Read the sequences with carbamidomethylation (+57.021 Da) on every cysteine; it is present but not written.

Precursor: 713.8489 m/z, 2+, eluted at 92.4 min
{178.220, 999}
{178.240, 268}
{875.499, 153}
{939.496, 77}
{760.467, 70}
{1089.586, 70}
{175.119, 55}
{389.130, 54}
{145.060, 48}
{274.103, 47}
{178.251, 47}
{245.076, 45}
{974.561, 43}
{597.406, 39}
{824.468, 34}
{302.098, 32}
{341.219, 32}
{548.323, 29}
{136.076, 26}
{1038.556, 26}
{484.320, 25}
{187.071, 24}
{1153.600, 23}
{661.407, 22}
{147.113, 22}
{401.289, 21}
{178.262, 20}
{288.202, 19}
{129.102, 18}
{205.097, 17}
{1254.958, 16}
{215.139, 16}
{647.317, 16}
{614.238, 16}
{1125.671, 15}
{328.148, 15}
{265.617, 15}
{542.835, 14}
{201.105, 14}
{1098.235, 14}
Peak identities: {"175.12": "y1", "288.20": "y2", "401.29": "y3", "548.32": "y4", "661.41": "y5", "824.47": "y6", "939.50": "y7", "1038.56": "y8", "1153.60": "y9", "145.06": "b2", "274.10": "b3", "389.13": "b4", "597.41": "y5-CH4SO", "760.47": "y6-CH4SO", "875.50": "y7-CH4SO", "974.56": "y8-CH4SO", "1089.59": "y9-CH4SO", "136.08": "imm Y"}
Match: SGEDVDYIM[+15.9949]LIR
Reliability: 99%
Next best: none close
PTMs: oxidation on M9
Monoisotopic mass: 1425.6810 Da
Precursor mass error: +1.6 ppm
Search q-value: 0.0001
Measured neutral mass: 1425.683 Da
Residues the ladder does not order: S1-G2

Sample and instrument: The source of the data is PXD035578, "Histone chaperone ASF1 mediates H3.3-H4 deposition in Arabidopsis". The sample derives from Arabidopsis thaliana. The sample was digested using trypsin. The method of fragmentation was HCD.